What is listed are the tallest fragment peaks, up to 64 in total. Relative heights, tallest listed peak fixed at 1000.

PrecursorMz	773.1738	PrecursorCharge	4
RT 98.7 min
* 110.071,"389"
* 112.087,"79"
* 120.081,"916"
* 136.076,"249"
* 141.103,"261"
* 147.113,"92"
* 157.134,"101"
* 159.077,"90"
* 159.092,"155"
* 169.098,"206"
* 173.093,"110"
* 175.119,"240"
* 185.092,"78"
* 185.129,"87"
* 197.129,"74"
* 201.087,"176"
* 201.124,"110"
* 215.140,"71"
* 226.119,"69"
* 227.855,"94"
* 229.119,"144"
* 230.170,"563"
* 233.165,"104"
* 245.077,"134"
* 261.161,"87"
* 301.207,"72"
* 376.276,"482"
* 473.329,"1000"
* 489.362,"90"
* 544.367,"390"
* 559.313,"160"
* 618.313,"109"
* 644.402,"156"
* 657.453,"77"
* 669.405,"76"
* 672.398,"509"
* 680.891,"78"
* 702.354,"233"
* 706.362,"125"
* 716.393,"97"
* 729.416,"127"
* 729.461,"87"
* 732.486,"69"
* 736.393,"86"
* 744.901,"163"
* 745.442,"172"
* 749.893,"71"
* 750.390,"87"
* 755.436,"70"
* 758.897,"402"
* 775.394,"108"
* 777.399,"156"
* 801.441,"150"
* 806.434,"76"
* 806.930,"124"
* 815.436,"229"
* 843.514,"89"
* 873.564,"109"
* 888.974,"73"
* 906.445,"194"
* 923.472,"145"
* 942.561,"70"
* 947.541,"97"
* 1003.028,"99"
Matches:
1. AFEEAEK[TMT6plex]NSPAIIFIDEIDAIAPK[TMT6plex] 90%
Mods: a TMT 6/10/11-plex tag on K7 and a TMT 6/10/11-plex tag on K24; Chemical formula: C136[13C]8H227N29[15N]2O43; Calculated monoisotopic mass: 3088.6738 Da; Mass error: -2.5 ppm; Share of listed intensity explained: 44%; Precursor neutral mass: 3088.666 Da; Residues whose order the peaks leave open: A1-S9, P10-A11, I15-D16, E17-I18, D19-A20
Explained peaks: 376.276 is y1 | 473.329 is y2 | 544.367 is y3 | 657.453 is y4 | 843.514 is y6 | 618.313 is b9++ | 702.354 is b11++ | 758.897 is b12++ | 815.436 is b13++ | 888.974 is b14++ | 1003.028 is b16++ | 749.893 is b12-H2O++ | 750.390 is b12-NH3++ | 806.434 is b13-H2O++ | 806.930 is b13-NH3++ | 120.081 is imm(F) | 230.170 is intact tag

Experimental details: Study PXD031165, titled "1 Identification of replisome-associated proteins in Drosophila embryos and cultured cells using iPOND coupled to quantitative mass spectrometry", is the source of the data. The material is from Drosophila melanogaster. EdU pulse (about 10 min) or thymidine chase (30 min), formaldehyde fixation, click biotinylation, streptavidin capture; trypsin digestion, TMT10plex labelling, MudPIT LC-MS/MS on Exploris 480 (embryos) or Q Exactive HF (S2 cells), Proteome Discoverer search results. Conditions of this sample: extract: iPOND streptavidin pull-down of EdU-labelled nascent chromatin; multiplexed conditions: EdU pulse and thymidine chase replicates. Proteolysis was carried out with trypsin. Fragmentation used: HCD.